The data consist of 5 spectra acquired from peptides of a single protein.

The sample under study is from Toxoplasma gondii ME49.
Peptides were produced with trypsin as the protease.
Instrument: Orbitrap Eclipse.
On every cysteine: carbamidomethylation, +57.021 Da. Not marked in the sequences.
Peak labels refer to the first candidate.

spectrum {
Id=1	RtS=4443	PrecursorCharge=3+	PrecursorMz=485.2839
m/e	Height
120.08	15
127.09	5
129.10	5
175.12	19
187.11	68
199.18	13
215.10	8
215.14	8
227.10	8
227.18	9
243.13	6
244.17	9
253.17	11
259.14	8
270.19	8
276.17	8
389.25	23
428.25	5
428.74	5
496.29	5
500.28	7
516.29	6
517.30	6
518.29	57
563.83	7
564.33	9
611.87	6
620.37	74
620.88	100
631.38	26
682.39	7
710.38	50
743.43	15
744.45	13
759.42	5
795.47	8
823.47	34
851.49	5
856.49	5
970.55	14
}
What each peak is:
- 175.12: y1+
- 276.17: y2+
- 389.25: y3+
- 518.29: y4+
- 631.38: y5+
- 970.55: y8+
- 563.83: y9++
- 620.37: y10++
- 215.10: b2+
- 710.38: b6+
- 823.47: b7+
- 259.14: y2-NH3+
- 500.28: y4-H2O+
- 428.25: y7-H2O++
- 428.74: y7-NH3++
- 187.11: a2+
- 682.39: a6+
- 795.47: a7+
- 199.18: internal-II-CO
- 215.14: internal-IT
- 227.10: internal-PE
- 227.18: internal-II
- 243.13: internal-EI
- 270.19: internal-LR
- 496.29: internal-LRPE
- 564.33: y9++ isotope
- 620.88: y10++ isotope
Top candidate: DVLRPEIIEITR (prob. 99%)

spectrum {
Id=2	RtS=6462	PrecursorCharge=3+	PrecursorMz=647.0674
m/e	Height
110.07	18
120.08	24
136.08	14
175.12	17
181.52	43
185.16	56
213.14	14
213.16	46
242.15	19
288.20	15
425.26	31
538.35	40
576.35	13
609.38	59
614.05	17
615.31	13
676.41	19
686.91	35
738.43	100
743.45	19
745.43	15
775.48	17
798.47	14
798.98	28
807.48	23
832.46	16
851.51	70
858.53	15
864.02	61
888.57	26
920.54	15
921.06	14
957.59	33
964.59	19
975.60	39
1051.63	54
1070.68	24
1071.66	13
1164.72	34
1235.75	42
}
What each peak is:
- 175.12: y1+
- 288.20: y2+
- 425.26: y3+
- 213.14: y3++
- 538.35: y4+
- 609.38: y5+
- 738.43: y6+
- 851.51: y7+
- 964.59: y8+
- 1051.63: y9+
- 1164.72: y10+
- 1235.75: y11+
- 686.91: y12++
- 743.45: y13++
- 807.48: y14++
- 864.02: y15++
- 576.35: y15+++
- 614.05: y16+++
- 213.16: b2+
- 775.48: b7+
- 888.57: b8+
- 975.60: b9+
- 798.47: y14-H2O++
- 957.59: b9-H2O+
- 1070.68: b10-H2O+
- 1071.66: b10-NH3+
- 185.16: a2+
- 242.15: internal-IQ
- 110.07: H immonium
Top candidate: VLIQLHALSILEALHLR (prob. 99%)

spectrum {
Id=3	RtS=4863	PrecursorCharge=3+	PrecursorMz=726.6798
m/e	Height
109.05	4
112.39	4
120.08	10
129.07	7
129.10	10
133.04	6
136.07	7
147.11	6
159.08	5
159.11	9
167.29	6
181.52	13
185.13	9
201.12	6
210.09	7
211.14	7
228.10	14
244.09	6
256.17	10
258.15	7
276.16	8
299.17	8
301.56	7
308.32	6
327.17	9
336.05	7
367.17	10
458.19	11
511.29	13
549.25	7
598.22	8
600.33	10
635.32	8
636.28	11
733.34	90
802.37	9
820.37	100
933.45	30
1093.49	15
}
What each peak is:
- 147.11: y1+
- 276.16: y2+
- 549.25: y5+
- 636.28: y6+
- 733.34: y7+
- 367.17: y7++
- 820.37: y8+
- 933.45: y9+
- 1093.49: y10+
- 159.08: b2+
- 600.33: b7+
- 129.10: y1-H2O+
- 258.15: y2-H2O+
- 802.37: y8-H2O+
- 228.10: b3-H2O+
- 327.17: b4-H2O+
- 511.29: b6-H2O+
- 185.13: internal-LA
- 201.12: internal-IS
- 244.09: internal-DQ
- 256.17: internal-LAA
- 133.04: C(cam) immonium
Top candidate: GTSVLAALEDQCISPSGTDEK (prob. 99%)

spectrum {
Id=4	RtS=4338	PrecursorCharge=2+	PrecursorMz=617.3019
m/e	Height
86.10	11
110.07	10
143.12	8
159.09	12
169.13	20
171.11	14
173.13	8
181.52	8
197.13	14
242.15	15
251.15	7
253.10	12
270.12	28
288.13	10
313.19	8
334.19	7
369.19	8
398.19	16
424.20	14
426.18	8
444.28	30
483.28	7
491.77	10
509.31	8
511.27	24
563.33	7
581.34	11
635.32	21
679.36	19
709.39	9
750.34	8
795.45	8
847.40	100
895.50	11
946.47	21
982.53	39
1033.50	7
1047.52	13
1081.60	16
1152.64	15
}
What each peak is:
- 635.32: y5+
- 750.34: y6+
- 847.40: y7+
- 424.20: y7++
- 946.47: y8+
- 1047.52: y9+
- 288.13: b2+
- 270.12: b2-H2O+
- 369.19: b3-H2O+
- 86.10: L/I immonium
- 159.09: W immonium
Top candidate: WTVPDSEMLR (prob. 99%)
Likely interfering peptide: LM(+15.99)HLPAPTPVAGLAVSSVQHPSLK/4 at m/z 617.34, with b3+ 398.19, y4+ 444.28, b4+ 511.27, y5+ 581.34, b6+ 679.36, y8+ 895.50, y9+ 982.53, y10+ 1081.60, y11+ 1152.64

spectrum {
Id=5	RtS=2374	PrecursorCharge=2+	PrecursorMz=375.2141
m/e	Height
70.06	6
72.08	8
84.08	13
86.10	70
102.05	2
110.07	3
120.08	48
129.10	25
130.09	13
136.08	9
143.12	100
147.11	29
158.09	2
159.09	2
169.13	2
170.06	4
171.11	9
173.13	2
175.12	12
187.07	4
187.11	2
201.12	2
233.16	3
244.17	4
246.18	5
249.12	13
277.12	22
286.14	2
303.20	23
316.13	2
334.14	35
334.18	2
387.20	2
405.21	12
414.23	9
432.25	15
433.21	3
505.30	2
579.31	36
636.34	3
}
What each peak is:
- 147.11: y1+
- 246.18: y2+
- 303.20: y3+
- 432.25: y4+
- 579.31: y5+
- 171.11: b2+
- 129.10: y1-H2O+
- 130.09: y1-NH3+
- 414.23: y4-H2O+
- 143.12: a2+
- 187.07: internal-EG
- 249.12: internal-FE-CO
- 277.12: internal-FE
- 286.14: internal-EGV
- 316.13: internal-FEG-H2O
- 334.14: internal-FEG
- 433.21: internal-FEGV
- 72.08: V immonium
- 84.08: K-NH3 immonium
- 86.10: L/I immonium
- 102.05: E immonium
- 120.08: F immonium
Top candidate: GLFEGVK (prob. 99%)

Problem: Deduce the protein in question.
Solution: Myosin-D (Q9XYF6).

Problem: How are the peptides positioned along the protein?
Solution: WTVPDSEMLR (421-430), GTSVLAALEDQCISPSGTDEK (534-554), DVLRPEIIEITR (602-613), GLFEGVK (622-628), VLIQLHALSILEALHLR (682-698).

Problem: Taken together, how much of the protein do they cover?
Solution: They account for 67 of the protein's 822 residues (8%).